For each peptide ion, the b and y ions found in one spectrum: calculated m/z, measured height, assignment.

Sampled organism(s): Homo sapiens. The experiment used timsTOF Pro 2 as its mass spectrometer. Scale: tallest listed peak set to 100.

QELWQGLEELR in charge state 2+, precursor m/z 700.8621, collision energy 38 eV
Ion at 258.108, int. 50 = b2;
Ion at 371.193, int. 25 = b3;
Ion at 417.246, int. 42 = y3;
Ion at 546.288, int. 45 = y4;
Ion at 557.272, int. 30 = b4;
Ion at 659.372, int. 33 = y5;
Ion at 685.330, int. 16 = b5;
Ion at 716.394, int. 100 = y6;
Ion at 742.352, int. 24 = b6;
Ion at 844.452, int. 50 = y7;
Ion at 1030.532, int. 30 = y8;
Ion at 1143.616, int. 22 = y9;
Ion at 1272.658, int. 5 = y10

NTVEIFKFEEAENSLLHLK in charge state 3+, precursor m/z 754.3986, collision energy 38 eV
Ion at 216.098, int. 39 = b2;
Ion at 260.197, int. 63 = y2;
Ion at 315.166, int. 66 = b3;
Ion at 397.256, int. 13 = y3;
Ion at 412.753, int. 87 = y7²⁺;
Ion at 444.209, int. 60 = b4;
Ion at 490.266, int. 43 = b8²⁺;
Ion at 510.340, int. 59 = y4;
Ion at 512.793, int. 56 = y9²⁺;
Ion at 554.787, int. 53 = b9²⁺;
Ion at 557.293, int. 25 = b5;
Ion at 619.309, int. 60 = b10²⁺;
Ion at 623.424, int. 54 = y5;
Ion at 654.827, int. 73 = b11²⁺;
Ion at 704.361, int. 54 = b6;
Ion at 710.456, int. 100 = y6;
Ion at 715.370, int. 61 = y12²⁺;
Ion at 719.348, int. 36 = b12²⁺;
Ion at 779.417, int. 58 = y13²⁺;
Ion at 819.886, int. 91 = b14²⁺;
Ion at 824.499, int. 95 = y7;
Ion at 852.951, int. 37 = y14²⁺;
Ion at 909.493, int. 57 = y15²⁺;
Ion at 953.541, int. 94 = y8;
Ion at 974.015, int. 55 = y16²⁺;
Ion at 979.525, int. 55 = b8;
Ion at 1001.499, int. 45 = b17²⁺;
Ion at 1023.549, int. 64 = y17²⁺;
Ion at 1024.579, int. 86 = y9;
Ion at 1074.073, int. 37 = y18²⁺;
Ion at 1108.567, int. 28 = b9;
Ion at 1153.621, int. 29 = y10;
Ion at 1282.664, int. 24 = y11;
Ion at 1308.647, int. 39 = b11;
Ion at 1429.732, int. 43 = y12

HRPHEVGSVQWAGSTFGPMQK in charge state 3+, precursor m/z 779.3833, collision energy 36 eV
Ion at 294.167, int. 47 = b2;
Ion at 329.164, int. 35 = b5²⁺;
Ion at 407.209, int. 13 = b7²⁺;
Ion at 450.725, int. 34 = b8²⁺;
Ion at 500.260, int. 36 = b9²⁺;
Ion at 503.265, int. 33 = y4;
Ion at 528.279, int. 18 = b4;
Ion at 560.286, int. 39 = y5;
Ion at 564.289, int. 49 = b10²⁺;
Ion at 605.290, int. 73 = y11²⁺;
Ion at 657.322, int. 35 = b5;
Ion at 657.329, int. 35 = b11²⁺;
Ion at 669.319, int. 34 = y12²⁺;
Ion at 692.847, int. 73 = b12²⁺;
Ion at 707.354, int. 27 = y6;
Ion at 721.358, int. 42 = b13²⁺;
Ion at 756.390, int. 22 = b6;
Ion at 764.874, int. 32 = b14²⁺;
Ion at 808.402, int. 26 = y7;
Ion at 813.411, int. 9 = b7;
Ion at 815.398, int. 27 = b15²⁺;
Ion at 895.434, int. 16 = y8;
Ion at 900.443, int. 31 = b8;
Ion at 917.443, int. 29 = b17²⁺;
Ion at 952.456, int. 100 = y9;
Ion at 999.512, int. 18 = b9;
Ion at 1021.991, int. 28 = y19²⁺;
Ion at 1023.493, int. 36 = y10;
Ion at 1031.489, int. 19 = b19²⁺;
Ion at 1127.570, int. 20 = b10;
Ion at 1209.572, int. 15 = y11;
Ion at 1313.650, int. 24 = b11;
Ion at 1337.631, int. 21 = y12;
Ion at 1580.753, int. 28 = y15

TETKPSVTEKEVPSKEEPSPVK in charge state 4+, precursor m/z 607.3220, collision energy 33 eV
Ion at 343.234, int. 35 = y3;
Ion at 430.266, int. 47 = y4;
Ion at 527.319, int. 57 = y5;
Ion at 549.295, int. 83 = y10²⁺;
Ion at 551.293, int. 68 = b10²⁺;
Ion at 598.830, int. 36 = y11²⁺;
Ion at 615.814, int. 79 = b11²⁺;
Ion at 644.325, int. 100 = b6;
Ion at 656.361, int. 43 = y6;
Ion at 665.348, int. 71 = b12²⁺;
Ion at 743.393, int. 62 = b7;
Ion at 785.404, int. 22 = y7;
Ion at 844.441, int. 67 = b8;
Ion at 913.499, int. 56 = y8;
Ion at 973.484, int. 62 = b9;
Ion at 984.020, int. 79 = y18²⁺;
Ion at 1000.531, int. 25 = y9;
Ion at 1097.584, int. 41 = y10;
Ion at 1098.592, int. 42 = y20²⁺;
Ion at 1101.579, int. 44 = b10

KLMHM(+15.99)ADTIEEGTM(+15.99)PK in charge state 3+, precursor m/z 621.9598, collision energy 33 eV
Ion at 422.196, int. 100 = b7²⁺;
Ion at 472.720, int. 61 = b8²⁺;
Ion at 510.286, int. 66 = b4;
Ion at 529.262, int. 52 = b9²⁺;
Ion at 549.270, int. 32 = y5;
Ion at 593.783, int. 40 = b10²⁺;
Ion at 657.321, int. 52 = b5;
Ion at 678.313, int. 41 = y6;
Ion at 728.358, int. 28 = b6;
Ion at 746.326, int. 50 = y13²⁺;
Ion at 807.355, int. 57 = y7;
Ion at 811.847, int. 8 = y14²⁺;
Ion at 859.383, int. 32 = b15²⁺;
Ion at 868.389, int. 50 = y15²⁺;
Ion at 920.439, int. 7 = y8;
Ion at 944.433, int. 33 = b8;
Ion at 1021.487, int. 7 = y9

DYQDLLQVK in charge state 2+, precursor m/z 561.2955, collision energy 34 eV
Ion at 374.240, int. 66 = y3;
Ion at 407.156, int. 45 = b3;
Ion at 487.324, int. 100 = y4;
Ion at 600.408, int. 78 = y5;
Ion at 715.435, int. 81 = y6;
Ion at 843.493, int. 51 = y7;
Ion at 876.410, int. 47 = b7